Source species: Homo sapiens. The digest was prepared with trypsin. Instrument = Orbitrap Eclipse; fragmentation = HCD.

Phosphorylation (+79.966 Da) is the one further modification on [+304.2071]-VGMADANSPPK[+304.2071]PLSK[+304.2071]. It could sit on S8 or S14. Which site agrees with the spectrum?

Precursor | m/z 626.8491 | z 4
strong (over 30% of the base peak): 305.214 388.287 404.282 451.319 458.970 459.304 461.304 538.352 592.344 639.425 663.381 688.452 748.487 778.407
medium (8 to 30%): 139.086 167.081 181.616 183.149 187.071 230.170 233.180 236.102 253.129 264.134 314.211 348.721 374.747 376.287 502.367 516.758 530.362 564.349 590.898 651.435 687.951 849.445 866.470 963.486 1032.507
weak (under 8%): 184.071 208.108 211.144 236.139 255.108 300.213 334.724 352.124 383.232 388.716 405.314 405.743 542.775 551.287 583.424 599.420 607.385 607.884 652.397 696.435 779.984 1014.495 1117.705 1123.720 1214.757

The modified site is S8, giving [+304.2071]-VGMADANS[+79.9663]PPK[+304.2071]PLSK[+304.2071]. Evidence: y2 at 538.352, y6++ at 639.425 and y4 at 748.487. Fits S8. Does not fit S14.

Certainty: very high, 99%
Labelled peaks: y1 451.32, y2 538.35, y3 651.44, y4 748.49, y4++ 374.75, y5++ 590.90, y6++ 639.43, y7++ 687.95, y7+++ 458.97, b1 404.28, b2 461.30, b3 592.34, b4 663.38, b5 778.41, b6 849.45, b7 963.49, b8-H3PO4 1032.51, a1 376.29, a3 564.35, internal-PL-CO 183.15, internal-AD 187.07, internal-PL 211.14, internal-PK[+304.2071]-CO 502.37, internal-PK[+304.2071] 530.36, cleaved tag 305.21, y7+++ 13C 459.30, y7++ 13C 688.45